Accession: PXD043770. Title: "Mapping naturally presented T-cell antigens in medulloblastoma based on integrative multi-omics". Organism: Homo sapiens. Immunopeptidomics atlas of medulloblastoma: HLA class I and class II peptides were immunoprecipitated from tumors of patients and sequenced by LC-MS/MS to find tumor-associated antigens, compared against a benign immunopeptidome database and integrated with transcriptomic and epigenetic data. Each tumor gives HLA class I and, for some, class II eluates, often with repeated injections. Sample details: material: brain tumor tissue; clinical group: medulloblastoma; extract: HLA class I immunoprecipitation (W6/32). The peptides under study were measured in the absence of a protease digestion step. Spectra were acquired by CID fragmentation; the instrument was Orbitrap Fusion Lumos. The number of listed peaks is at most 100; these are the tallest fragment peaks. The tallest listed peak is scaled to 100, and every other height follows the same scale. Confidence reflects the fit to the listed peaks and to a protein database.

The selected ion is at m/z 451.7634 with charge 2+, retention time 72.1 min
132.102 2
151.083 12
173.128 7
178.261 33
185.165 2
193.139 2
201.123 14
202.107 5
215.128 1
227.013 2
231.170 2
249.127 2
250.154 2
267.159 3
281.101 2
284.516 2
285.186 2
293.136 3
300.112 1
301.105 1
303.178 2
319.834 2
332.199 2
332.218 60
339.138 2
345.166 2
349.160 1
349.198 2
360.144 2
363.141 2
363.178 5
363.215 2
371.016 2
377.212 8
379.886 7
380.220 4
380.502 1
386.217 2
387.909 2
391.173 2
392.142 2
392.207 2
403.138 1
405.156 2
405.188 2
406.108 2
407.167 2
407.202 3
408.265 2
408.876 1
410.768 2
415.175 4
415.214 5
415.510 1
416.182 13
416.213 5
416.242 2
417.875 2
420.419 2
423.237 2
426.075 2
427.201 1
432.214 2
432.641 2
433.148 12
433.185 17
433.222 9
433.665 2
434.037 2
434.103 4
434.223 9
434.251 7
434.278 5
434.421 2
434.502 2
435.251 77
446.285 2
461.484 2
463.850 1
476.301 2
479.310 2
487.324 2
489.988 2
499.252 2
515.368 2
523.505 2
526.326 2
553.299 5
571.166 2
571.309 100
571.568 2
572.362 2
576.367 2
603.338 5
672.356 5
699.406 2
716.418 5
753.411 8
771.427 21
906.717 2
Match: SVIDGVTVL
Match confidence: very strong
Other contenders: none found
Modifications: none
Elemental formula: C40H71N9O14
Calculated monoisotopic mass: 901.5120 Da
Error: +0.2 ppm
Intensity explained: 36%
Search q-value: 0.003
Protein: Phosphoacetylglucosamine mutase (PGM3, O95394)
Residues: 139-147
Measured neutral mass: 901.512 Da
Stretches of unproven order: S1-V2, G5-V6
Fragment assignments: 132.102 y1, 231.170 y2, 332.218 y3, 415.214 b4, 553.299 b6-H2O, 571.309 b6, 603.338 y6, 672.356 b7, 716.418 y7, 753.411 b8-H2O, 771.427 b8